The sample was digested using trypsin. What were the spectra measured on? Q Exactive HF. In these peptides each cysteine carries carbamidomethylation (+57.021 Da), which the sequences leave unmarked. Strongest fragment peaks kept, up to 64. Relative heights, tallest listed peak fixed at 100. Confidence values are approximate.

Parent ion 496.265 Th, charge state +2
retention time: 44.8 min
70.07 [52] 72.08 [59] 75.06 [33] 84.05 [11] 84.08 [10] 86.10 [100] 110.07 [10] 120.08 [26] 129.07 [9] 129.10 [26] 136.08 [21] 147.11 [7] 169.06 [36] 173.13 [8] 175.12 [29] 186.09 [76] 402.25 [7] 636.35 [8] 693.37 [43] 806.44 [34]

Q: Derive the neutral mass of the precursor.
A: The value is 990.515 Da, the product of (m/z − 1.00728) and 2.

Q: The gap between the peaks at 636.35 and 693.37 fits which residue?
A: The difference is 57.02, which corresponds to glycine (G), residue mass 57.02.

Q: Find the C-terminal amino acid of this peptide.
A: Arginine, R.

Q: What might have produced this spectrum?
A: GQLGSFGGIR (90%)

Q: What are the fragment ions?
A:
84.05 immonium Q-NH3
86.10 immonium L/I
120.08 immonium F
169.06 b2-NH3
175.12 y1
186.09 b2
402.25 y4
636.35 y6
693.37 y7
806.44 y8

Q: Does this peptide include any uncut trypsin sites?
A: No, none.

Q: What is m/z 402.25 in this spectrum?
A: The peak at m/z 402.25 is the ion y4, which here means the last 4 residues (GGIR), charge 1+.

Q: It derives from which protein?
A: Glycosyltransferase 2-like domain-containing protein (MLI01_16540, A0A4Y4B7K1, Microbacterium maritypicum), residues 490 to 499 (other genes whose proteins hold it: 3).